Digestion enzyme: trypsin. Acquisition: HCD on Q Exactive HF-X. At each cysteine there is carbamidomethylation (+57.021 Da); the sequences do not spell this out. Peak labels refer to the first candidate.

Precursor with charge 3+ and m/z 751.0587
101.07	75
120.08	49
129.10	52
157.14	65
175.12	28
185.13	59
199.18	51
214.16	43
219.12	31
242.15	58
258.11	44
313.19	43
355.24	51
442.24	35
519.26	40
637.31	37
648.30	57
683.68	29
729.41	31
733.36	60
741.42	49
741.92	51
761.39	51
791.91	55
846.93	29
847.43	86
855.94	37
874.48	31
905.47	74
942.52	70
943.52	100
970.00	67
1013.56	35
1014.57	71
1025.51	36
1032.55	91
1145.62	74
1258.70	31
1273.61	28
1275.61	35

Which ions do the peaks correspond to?
175.12 y1, 519.26 y4, 648.30 y5, 761.39 y6, 874.48 y7, 1032.55 y9, 791.91 y14²⁺, 855.94 y15²⁺, 905.47 y16²⁺, 970.00 y17²⁺, 185.13 b2, 313.19 b3, 442.24 b4, 846.93 y15-H2O²⁺, 847.43 y15-NH3²⁺, 1025.51 y18-NH3²⁺, 157.14 a2, 258.11 int. QE, 101.07 Imm-Q

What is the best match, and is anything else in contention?
LAQEVQGNEHISALIESEQR
Conf.: 99%

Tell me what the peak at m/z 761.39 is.
Peak at m/z 761.39, assigned y6: the last 6 residues (IESEQR), charge 1+.